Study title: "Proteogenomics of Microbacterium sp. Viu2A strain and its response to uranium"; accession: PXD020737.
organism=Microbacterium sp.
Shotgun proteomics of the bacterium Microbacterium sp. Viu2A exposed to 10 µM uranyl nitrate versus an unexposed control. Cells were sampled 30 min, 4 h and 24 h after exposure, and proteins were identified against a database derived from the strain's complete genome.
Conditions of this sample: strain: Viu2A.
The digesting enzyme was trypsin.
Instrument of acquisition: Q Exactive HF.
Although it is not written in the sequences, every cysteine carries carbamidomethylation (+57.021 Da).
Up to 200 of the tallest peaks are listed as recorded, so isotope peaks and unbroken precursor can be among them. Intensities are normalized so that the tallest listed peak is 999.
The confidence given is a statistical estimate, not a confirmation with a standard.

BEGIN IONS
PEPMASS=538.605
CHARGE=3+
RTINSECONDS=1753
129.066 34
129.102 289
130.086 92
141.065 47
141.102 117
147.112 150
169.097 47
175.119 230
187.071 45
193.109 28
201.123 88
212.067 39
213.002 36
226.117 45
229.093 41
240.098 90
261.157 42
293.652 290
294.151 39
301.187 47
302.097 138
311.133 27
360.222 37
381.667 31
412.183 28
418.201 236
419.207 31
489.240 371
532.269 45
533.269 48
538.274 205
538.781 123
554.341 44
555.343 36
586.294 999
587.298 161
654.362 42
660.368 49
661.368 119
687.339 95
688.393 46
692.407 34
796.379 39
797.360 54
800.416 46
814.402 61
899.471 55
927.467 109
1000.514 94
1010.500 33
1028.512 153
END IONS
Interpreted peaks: 175.119 y1 | 418.201 y4 | 489.240 y5 | 586.294 y6 | 293.652 y6²⁺ | 687.339 y7 | 800.416 y8 | 229.093 b2 | 927.467 b8 | 1028.512 b9 | 212.067 b2-NH3 | 796.379 b7-H2O | 797.360 b7-NH3 | 1010.500 b9-H2O | 899.471 a8 | 1000.514 a9 | 129.066 internal AG | 141.102 internal PA-CO | 169.097 internal PA | 187.071 internal AD | 201.123 internal SL | 226.117 internal PAG | 412.183 internal PAGAD | 294.151 y6²⁺ iso1 | 419.207 y4 iso1 | 587.298 y6 iso1
Leading candidate: NNENRVSLTPAGADR [very strong]
Elemental formula: C64H108N24O25 | Monoisotopic mass: 1612.7917 Da | Bond coverage: 7 of 14 | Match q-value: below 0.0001 | Order taken from the database: E3-S7, G12-D14